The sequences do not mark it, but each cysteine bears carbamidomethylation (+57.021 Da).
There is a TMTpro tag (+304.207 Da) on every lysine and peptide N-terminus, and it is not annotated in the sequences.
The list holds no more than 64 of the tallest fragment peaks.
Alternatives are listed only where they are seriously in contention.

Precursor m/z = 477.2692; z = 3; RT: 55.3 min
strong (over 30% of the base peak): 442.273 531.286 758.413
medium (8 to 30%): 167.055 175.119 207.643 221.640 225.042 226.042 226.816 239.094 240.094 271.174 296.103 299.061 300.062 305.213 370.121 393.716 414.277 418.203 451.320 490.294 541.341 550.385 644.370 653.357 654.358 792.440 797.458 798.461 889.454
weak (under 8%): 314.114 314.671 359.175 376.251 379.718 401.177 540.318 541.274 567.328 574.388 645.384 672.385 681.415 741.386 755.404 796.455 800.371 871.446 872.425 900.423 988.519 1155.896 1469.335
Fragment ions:
y1+ +R	175.119
y3+ +NE	418.203
y4+ +L	531.286
y5+ +I	644.370
y6+ +N	758.413
y7+ +M	889.454
y8+ +V	988.519
b1+ +H	442.273
b1++	221.640
b2+ +V	541.341
b2++	271.174
b3+ +M	672.385
b4++ +N	393.716
y3-NH3+	401.177
y6-NH3+	741.386
y7-H2O+	871.446
y7-NH3+	872.425
a1+	414.277
MNI internal	359.175
whole tag	305.213
Best hit: HVMNILNER (prob. 99%)
PTMs: only the fixed ones
Calculated mass: 1428.7832 Da
Mass error: +1.8 ppm
Share of listed intensity explained: 50%
Bond coverage: 7 of 8
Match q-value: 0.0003
Organism: Bdellovibrio bacteriovorus
Neutral mass: 1428.786 Da

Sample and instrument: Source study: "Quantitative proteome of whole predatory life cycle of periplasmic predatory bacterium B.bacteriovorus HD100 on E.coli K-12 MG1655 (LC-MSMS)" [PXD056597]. The origin of the sample is Bdellovibrio bacteriovorus HD100. Recorded for this sample: strain: HD100 and K-12 MG1655; material: cell pellet; genotype: wild type; medium: Ca/HEPES buffer. Protease: trypsin. Instrument for these spectra: Orbitrap Fusion Lumos.